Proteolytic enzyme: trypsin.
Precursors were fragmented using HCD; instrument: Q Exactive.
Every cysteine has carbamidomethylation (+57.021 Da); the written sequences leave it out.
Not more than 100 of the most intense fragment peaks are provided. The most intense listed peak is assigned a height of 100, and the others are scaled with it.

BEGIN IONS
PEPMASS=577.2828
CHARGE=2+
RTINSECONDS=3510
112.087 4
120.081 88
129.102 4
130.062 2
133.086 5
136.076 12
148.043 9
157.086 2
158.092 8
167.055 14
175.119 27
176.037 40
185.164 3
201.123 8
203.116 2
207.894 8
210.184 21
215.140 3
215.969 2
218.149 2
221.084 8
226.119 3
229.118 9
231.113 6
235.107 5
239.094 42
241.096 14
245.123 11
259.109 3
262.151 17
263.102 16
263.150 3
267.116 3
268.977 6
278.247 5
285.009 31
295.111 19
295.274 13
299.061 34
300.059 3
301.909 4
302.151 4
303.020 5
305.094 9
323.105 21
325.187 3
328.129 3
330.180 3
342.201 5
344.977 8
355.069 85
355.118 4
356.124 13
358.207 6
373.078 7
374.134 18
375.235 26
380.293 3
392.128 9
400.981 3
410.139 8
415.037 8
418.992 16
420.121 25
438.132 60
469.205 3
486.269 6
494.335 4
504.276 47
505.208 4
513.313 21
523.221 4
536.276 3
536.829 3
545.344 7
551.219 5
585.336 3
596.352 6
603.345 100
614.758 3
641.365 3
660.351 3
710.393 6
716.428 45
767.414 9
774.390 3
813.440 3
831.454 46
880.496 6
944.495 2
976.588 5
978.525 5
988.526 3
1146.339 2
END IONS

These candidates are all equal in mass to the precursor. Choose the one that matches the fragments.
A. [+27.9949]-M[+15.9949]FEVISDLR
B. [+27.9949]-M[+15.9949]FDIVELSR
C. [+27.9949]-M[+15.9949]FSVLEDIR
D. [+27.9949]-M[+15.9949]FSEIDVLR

B fits best.

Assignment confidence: 0.90
Peak assignments: 175.119 y1; 262.151 y2; 375.235 y3; 504.276 y4; 603.345 y5; 716.428 y6; 831.454 y7; 978.525 y8; 176.037 b1; 323.105 b2; 438.132 b3; 551.219 b4; 158.092 y1-NH3; 245.123 y2-NH3; 358.207 y3-NH3; 486.269 y4-H2O; 585.336 y5-H2O; 813.440 y7-H2O; 259.109 b2-CH4SO; 305.094 b2-H2O; 374.134 b3-CH4SO; 420.121 b3-H2O; 148.043 a1; 295.111 a2; 410.139 a3; 523.221 a4; 201.123 int(LS); 229.118 int(DI); 235.107 int(FD-CO); 263.102 int(FD); 342.201 int(IVE); 112.087 imm(R-NH3); 120.081 imm(F)